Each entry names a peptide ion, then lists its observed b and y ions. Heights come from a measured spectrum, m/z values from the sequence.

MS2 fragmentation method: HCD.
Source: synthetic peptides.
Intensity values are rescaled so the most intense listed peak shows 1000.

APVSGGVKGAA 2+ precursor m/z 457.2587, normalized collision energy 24
(421.740,1000) (y10(2+))
(646.352,840) (y8)
(169.097,450) (b2)
(745.420,400) (y9)
(268.166,350) (b3)
(559.320,300) (y7)
(412.735,200) (b10(2+))
(355.198,160) (b4)
(373.214,90) (y9(2+))
(502.298,80) (y6)
(346.208,60) (y4)
(568.309,50) (b7)
(412.219,40) (b5)
(824.462,40) (b10)
(377.216,30) (b9(2+))
(696.404,30) (b8)
(842.473,30) (y10)
(161.092,20) (y2)
(218.114,20) (y3)
(445.277,20) (y5)
(753.425,20) (b9)
(469.241,10) (b6)

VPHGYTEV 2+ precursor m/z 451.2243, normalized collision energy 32
(118.086,1000) (y1)
(784.362,430) (b7)
(655.320,280) (b6)
(554.272,240) (b5)
(334.187,230) (b3)
(391.209,150) (b4)
(197.128,80) (b2)
(802.373,60) (y7)
(392.685,30) (b7(2+))
(247.129,20) (y2)
(705.320,20) (y6)
(328.164,10) (b6(2+))

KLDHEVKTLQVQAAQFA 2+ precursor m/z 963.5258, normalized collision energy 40
(722.383,1000) (b6)
(623.315,790) (b5)
(494.272,510) (b4)
(357.213,410) (b3)
(237.123,390) (y2)
(850.478,250) (b7)
(476.267,220) (b8(2+))
(596.838,180) (b10(2+))
(1064.610,170) (b9)
(951.526,140) (b8)
(1192.668,140) (b10)
(532.809,120) (b9(2+))
(365.182,110) (y3)
(242.186,100) (b2)
(646.372,80) (b11(2+))
(652.372,70) (y12(2+))
(1291.737,60) (b11)

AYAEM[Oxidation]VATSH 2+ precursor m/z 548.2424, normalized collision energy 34
(235.108,1000) (b2)
(156.077,550) (y1)
(415.194,550) (y4)
(344.156,470) (y3)
(243.109,420) (y2)
(514.262,360) (y5)
(861.377,360) (y8)
(661.297,280) (y6)
(306.145,210) (b3)
(790.340,200) (y7)
(331.152,80) (y6(2+))
(395.674,40) (y7(2+))
(431.192,40) (y8(2+))
(435.187,40) (b4)
(512.724,40) (y9(2+))
(582.223,20) (b5)

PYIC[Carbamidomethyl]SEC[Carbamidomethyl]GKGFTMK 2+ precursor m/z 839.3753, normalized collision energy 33
(261.123,1000) (b2)
(1304.543,430) (y11)
(1417.627,360) (y12)
(1144.513,340) (y10)
(147.113,280) (y1)
(374.207,220) (b3)
(928.438,200) (y8)
(1057.480,200) (y9)
(583.291,170) (y5)
(709.317,150) (y12(2+))
(379.201,110) (y3)
(278.153,100) (y2)
(768.407,100) (y7)
(534.238,90) (b4)
(790.849,90) (y13(2+))

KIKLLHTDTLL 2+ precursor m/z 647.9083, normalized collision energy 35
(525.819,1000) (b9(2+))
(475.295,863) (b8(2+))
(245.186,728) (y2)
(132.102,500) (y1)
(242.186,500) (b2)
(699.367,500) (y6)
(733.508,454) (b6)
(1053.630,454) (y9)
(596.449,318) (b5)
(582.361,273) (b10(2+))
(417.782,182) (b7(2+))
(949.583,182) (b8)
(1166.714,182) (y10)
(370.281,136) (b3)

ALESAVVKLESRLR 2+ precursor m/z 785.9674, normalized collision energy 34
(629.385,1000) (y11(2+))
(175.119,770) (y1)
(185.128,770) (b2)
(531.336,630) (y4)
(901.558,520) (y7)
(693.907,510) (y12(2+))
(472.240,500) (b5)
(1000.626,500) (y8)
(571.309,400) (b6)
(773.463,370) (y6)
(314.171,320) (b3)
(500.817,300) (y8(2+))
(401.203,270) (b4)
(550.351,270) (y9(2+))
(585.870,250) (y10(2+))
(1099.695,250) (y9)
(451.283,210) (y7(2+))
(750.449,190) (y13(2+))
(660.379,180) (y5)
(288.203,170) (y2)
(1040.599,150) (b10)
(1283.732,140) (b12)
(911.556,120) (b9)
(1257.764,120) (y11)
(642.370,110) (b12(2+))
(670.377,100) (b7)
(1170.732,80) (y10)
(1396.816,70) (b13)
(444.304,60) (y3)
(1386.806,60) (y12)

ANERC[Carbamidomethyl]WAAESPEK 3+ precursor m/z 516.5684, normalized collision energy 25
(660.320,1000) (y6)
(731.357,360) (y7)
(681.809,340) (y11(2+))
(589.283,320) (y5)
(460.240,230) (y4)
(409.174,180) (b6(2+))
(444.693,180) (b7(2+))
(738.830,180) (y12(2+))
(373.208,120) (y3)
(817.341,120) (b6)
(888.378,110) (b7)
(617.288,90) (y10(2+))
(186.087,80) (b2)
(631.262,70) (b5)
(330.664,60) (y6(2+))
(480.211,50) (b8(2+))
(147.113,30) (y1)
(366.182,30) (y7(2+))
(544.733,30) (b9(2+))
(959.415,30) (b8)
(471.231,20) (b4)
(917.436,20) (y8)
(276.155,10) (y2)
(316.134,10) (b5(2+))

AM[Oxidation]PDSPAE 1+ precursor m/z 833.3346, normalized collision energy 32
(615.262,1000) (y6)
(316.150,920) (y3)
(403.182,360) (y4)
(219.080,290) (b2)
(518.192,180) (b5)
(219.098,50) (y2)
(686.281,40) (b7)
(431.159,20) (b4)

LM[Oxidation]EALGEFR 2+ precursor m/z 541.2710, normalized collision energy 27
(821.415,1000) (y7)
(508.251,360) (y4)
(692.373,330) (y6)
(621.336,280) (y5)
(261.127,250) (b2)
(484.729,220) (y8(2+))
(390.169,150) (b3)
(322.187,140) (y2)
(461.206,130) (b4)
(968.451,90) (y8)
(631.312,50) (b6)
(175.119,40) (y1)
(574.291,40) (b5)
(451.230,30) (y3)

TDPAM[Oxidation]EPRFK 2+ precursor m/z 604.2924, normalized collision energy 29
(496.255,1000) (y8(2+))
(991.503,110) (y8)
(547.335,90) (y4)
(823.413,60) (y6)
(217.082,50) (b2)
(553.769,50) (y9(2+))
(676.378,40) (y5)
(894.450,40) (y7)
(447.729,30) (y7(2+))
(412.210,20) (y6(2+))
(147.113,10) (y1)